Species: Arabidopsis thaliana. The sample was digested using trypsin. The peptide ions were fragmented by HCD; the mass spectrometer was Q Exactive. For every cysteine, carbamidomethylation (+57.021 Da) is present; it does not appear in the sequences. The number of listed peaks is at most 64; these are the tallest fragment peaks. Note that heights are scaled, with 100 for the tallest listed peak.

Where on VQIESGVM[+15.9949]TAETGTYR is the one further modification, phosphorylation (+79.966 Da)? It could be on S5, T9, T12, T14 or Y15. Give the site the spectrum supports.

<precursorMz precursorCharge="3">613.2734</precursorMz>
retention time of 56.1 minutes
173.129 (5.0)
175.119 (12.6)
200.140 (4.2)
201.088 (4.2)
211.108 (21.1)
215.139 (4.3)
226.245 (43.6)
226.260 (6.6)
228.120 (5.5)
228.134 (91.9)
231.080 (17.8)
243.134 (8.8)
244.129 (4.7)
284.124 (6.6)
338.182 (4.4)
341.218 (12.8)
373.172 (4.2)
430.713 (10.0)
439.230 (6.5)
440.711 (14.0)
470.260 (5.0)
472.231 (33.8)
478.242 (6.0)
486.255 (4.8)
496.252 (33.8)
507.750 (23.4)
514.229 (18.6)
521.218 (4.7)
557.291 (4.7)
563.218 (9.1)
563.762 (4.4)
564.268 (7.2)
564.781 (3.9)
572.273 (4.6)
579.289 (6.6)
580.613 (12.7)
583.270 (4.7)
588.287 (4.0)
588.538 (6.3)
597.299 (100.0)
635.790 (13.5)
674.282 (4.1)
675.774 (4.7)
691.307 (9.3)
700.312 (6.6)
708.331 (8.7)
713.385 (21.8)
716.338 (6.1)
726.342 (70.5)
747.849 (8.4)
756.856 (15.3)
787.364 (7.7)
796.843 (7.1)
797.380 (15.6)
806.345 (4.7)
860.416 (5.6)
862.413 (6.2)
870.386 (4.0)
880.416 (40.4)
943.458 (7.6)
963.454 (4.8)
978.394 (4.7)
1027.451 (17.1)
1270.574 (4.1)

The modification sits at T9, so the peptide is VQIESGVM[+15.9949]T[+79.9663]AETGTYR. On the basis of y6 at 726.342 and y7 at 797.380, the site that fits is T9, not T12. The signal assigned to y9++ at 563.218, b7 at 713.385 and b8 at 860.416 is compatible with T9 and not with S5. T9 fits y4 at 496.252, y6 at 726.342 and y7 at 797.380; the alternative, T14, fails to.

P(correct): 99%
Marked peaks:
- 175.119: y1
- 200.140: a2
- 201.088: int AE
- 211.108: b2-NH3
- 215.139: int IE-CO
- 228.134: b2
- 243.134: int IE
- 244.129: int SGV
- 338.182: y2
- 341.218: b3
- 373.172: int ESGV
- 439.230: y3
- 440.711: y8-H3PO4++
- 470.260: b4
- 478.242: y4-H2O
- 496.252: y4
- 514.229: y9-H3PO4++
- 557.291: b5
- 563.218: y9++
- 563.762: y10-H3PO4++
- 579.289: y5-H2O
- 580.613: p-H3PO4+++
- 597.299: y5
- 635.790: y12-H3PO4++
- 675.774: y12-H2O++
- 700.312: y13-H3PO4++
- 708.331: y6-H2O
- 713.385: b7
- 726.342: y6
- 756.856: y14-H3PO4++
- 796.843: y14-H2O++
- 797.380: y7
- 860.416: b8
- 880.416: y8-H3PO4
- 943.458: b9-H3PO4
- 978.394: y8
- 1027.451: y9-H3PO4
- 1270.574: y12-H3PO4